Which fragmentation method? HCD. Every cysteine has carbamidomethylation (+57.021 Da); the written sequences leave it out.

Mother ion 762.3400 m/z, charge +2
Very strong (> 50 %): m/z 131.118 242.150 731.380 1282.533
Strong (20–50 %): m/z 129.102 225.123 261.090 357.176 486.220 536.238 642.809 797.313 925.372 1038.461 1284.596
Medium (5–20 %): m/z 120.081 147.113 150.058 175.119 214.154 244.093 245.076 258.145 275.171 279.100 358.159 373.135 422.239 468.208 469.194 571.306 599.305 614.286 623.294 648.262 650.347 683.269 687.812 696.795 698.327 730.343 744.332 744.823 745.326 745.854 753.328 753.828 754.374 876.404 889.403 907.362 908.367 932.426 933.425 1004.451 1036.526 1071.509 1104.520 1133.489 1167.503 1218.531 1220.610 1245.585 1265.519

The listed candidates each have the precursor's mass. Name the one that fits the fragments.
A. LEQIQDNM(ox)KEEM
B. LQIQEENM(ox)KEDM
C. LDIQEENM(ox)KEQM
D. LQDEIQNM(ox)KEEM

Best fit: D
A count of matched b and y ions gives 8 for A, 4 for B, 4 for C and 16 for D.

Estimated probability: 99%
Annotated peaks:
ion	m/z
y1	150.058
a2	214.154
b2-NH3	225.123
b2	242.150
internal QD	244.093
internal DE	245.076
internal KE	258.145
y2-H2O	261.090
y2	279.100
b3	357.176
internal DEI	358.159
internal QDE	373.135
b4-H2O	468.208
b4-NH3	469.194
b4	486.220
y4	536.238
a5	571.306
b5	599.305
b10-H2O²⁺	614.286
b10²⁺	623.294
y5	683.269
b11²⁺	687.812
y11-H2O²⁺	696.795
precursor-CH4SO²⁺	730.343
precursor-H2O²⁺	753.328
precursor-NH3²⁺	753.828
y6	797.313
y7-H2O	907.362
y7	925.372
y8	1038.461
y9	1167.503
y10-CH4SO	1218.531
b10	1245.585
y10	1282.533